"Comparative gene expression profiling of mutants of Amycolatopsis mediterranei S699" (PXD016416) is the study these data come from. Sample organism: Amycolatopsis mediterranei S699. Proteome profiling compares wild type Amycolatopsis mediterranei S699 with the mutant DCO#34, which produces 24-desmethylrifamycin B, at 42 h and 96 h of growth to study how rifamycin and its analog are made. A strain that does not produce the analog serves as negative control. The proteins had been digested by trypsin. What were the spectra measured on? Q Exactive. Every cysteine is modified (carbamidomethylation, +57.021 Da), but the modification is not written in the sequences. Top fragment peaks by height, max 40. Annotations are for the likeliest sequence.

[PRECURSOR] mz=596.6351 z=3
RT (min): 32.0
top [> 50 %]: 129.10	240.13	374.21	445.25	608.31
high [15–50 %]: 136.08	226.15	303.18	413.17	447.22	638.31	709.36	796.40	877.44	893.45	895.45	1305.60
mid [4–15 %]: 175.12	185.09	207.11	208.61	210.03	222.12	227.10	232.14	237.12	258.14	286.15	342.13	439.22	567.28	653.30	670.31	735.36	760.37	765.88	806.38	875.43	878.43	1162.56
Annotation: 175.12 [y1] | 232.14 [y2] | 303.18 [y3] | 374.21 [y4] | 445.25 [y5] | 608.31 [y6] | 709.36 [y7] | 796.40 [y8] | 893.45 [y9] | 447.22 [y9²⁺] | 1305.60 [y13] | 653.30 [y13²⁺] | 765.88 [y15²⁺] | 258.14 [b2] | 895.45 [b8] | 286.15 [y3-NH3] | 875.43 [y9-H2O] | 240.13 [b2-H2O] | 877.44 [b8-H2O] | 878.43 [b8-NH3] | 439.22 [b8-H2O²⁺] | 1162.56 [b11-H2O] | 185.09 [PS internal] | 226.15 [KP internal] | 227.10 [PE internal] | 342.13 [PED internal] | 413.17 [PEDA internal] | 567.28 [PKPED internal] | 638.31 [PKPEDA internal] | 136.08 [imm(Y)]
Best candidate: EKPKPEDAPSTYAAAGR (high, 99%)
Modifications: none
Precursor error: -0.8 ppm
Share of listed intensity explained: 79%
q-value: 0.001
Protein's organism: Amycolatopsis mediterranei
Observed mass: 1786.883 Da
Peptide ends: one end was not made by the enzyme